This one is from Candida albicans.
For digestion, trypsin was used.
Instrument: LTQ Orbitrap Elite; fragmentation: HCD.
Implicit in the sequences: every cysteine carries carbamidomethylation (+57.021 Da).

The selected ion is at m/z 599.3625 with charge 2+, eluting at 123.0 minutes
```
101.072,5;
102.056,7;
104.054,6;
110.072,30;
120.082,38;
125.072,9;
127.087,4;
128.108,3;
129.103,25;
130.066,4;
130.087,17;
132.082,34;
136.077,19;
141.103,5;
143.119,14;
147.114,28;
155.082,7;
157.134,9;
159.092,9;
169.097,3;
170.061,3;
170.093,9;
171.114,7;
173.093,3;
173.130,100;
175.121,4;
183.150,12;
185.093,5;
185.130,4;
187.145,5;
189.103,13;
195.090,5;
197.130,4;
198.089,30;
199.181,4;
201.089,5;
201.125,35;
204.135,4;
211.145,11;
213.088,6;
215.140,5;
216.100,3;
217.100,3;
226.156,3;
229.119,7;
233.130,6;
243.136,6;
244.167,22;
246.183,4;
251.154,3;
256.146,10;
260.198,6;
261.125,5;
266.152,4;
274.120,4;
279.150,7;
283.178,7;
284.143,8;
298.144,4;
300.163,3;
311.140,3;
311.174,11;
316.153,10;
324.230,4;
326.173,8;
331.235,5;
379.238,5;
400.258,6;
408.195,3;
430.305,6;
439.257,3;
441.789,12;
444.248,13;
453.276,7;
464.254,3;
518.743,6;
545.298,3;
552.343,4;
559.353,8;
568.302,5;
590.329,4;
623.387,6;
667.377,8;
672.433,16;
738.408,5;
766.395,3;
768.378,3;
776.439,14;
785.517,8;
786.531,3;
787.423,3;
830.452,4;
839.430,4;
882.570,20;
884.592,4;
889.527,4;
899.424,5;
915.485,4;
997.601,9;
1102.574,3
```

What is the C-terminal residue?
Lysine, K.

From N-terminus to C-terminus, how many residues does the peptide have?
A total of 11 residues.

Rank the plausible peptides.
SLDPLLEVALK [high, 99%]

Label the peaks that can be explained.
173.130 = a(2), 201.125 = b(2), 147.114 = y(1), 129.103 = y(1)-H2O, 882.570 = y(8), 130.087 = y(1)-NH3, 672.433 = y(6), 441.789 = y(8)^2, 316.153 = b(3), 997.601 = y(9), 785.517 = y(7), 326.173 = int(LDP), 559.353 = y(5), 453.276 = int(PLLE), 102.056 = imm E, 260.198 = y(2), 430.305 = y(4), 331.235 = y(3), 552.343 = int(PLLEV), 298.144 = b(3)-H2O, 324.230 = int(PLL), 439.257 = int(LDPL)

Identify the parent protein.
Guanosine-diphosphatase (GDA1, Q8TGH6), residues 215 to 225.

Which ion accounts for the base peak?
The peak at m/z 173.130 belongs to a(2), i.e. the first 2 residues (SL), charge 1+, minus CO.